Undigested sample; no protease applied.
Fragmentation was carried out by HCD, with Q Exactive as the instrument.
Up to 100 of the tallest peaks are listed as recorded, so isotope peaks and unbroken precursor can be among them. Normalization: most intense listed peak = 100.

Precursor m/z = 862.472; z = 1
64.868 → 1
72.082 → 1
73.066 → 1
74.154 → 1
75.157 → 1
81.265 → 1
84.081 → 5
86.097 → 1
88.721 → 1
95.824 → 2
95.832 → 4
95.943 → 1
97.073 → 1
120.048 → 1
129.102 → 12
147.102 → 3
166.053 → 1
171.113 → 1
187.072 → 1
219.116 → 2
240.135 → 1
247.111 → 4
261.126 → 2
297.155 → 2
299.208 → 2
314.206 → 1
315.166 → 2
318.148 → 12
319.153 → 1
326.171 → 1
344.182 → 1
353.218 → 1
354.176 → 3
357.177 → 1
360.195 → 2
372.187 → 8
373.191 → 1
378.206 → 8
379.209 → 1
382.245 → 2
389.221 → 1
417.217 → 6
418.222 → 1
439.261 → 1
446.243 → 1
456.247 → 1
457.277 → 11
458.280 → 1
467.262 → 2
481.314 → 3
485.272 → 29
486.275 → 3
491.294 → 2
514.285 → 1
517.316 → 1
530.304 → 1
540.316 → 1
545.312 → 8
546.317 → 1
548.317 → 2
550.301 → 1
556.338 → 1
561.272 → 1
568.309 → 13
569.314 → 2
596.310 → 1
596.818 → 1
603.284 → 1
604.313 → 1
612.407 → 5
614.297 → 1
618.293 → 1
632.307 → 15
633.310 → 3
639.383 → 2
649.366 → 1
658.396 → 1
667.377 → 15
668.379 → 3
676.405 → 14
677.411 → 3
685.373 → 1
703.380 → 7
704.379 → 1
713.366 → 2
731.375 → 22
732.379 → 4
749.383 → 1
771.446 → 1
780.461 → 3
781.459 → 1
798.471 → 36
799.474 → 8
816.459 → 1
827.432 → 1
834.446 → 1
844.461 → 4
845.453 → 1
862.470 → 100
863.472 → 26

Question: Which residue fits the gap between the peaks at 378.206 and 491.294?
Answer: The peaks are 113.088 apart, matching leucine or isoleucine (L/I) with residue mass 113.084.

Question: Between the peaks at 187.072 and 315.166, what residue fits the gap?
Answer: The observed gap, 128.094, agrees with the residue mass of lysine (K), 128.095.

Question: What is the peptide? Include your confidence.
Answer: GEKGIM[Oxidation]VL [99%]

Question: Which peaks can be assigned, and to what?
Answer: 72.082 immonium V, 84.081 immonium K-NH3, 86.097 immonium L/I, 187.072 b2+, 299.208 int. KGI, 314.206 y3-CH4SO+, 315.166 b3+, 318.148 int. GIM[Oxidation], 319.153 int. GIM[Oxidation] M+1, 354.176 b4-H2O+, 360.195 y3-H2O+, 372.187 b4+, 373.191 b4+ M+1, 378.206 y3+, 379.209 y3+ M+1, 417.217 int. GIM[Oxidation]V, 418.222 int. GIM[Oxidation]V M+1, 446.243 int. KGIM[Oxidation], 457.277 a5+, 458.280 a5+ M+1, 467.262 b5-H2O+, 485.272 b5+, 486.275 b5+ M+1, 491.294 y4+, 568.309 b6-CH4SO+, 569.314 b6-CH4SO+ M+1, 604.313 a6+, 612.407 y6-CH4SO+, 614.297 b6-H2O+, 632.307 b6+, 633.310 b6+ M+1, 667.377 b7-CH4SO+, 668.379 b7-CH4SO+ M+1, 676.405 y6+, 677.411 y6+ M+1, 703.380 a7+, 704.379 a7+ M+1, 713.366 b7-H2O+, 731.375 b7+, 732.379 b7+ M+1, 798.471 precursor-CH4SO+, 799.474 precursor-CH4SO+ M+1, 844.461 precursor-H2O+, 862.470 precursor+, 863.472 precursor+ M+1

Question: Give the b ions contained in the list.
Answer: b2, b3, b4, b5, b6 and b7.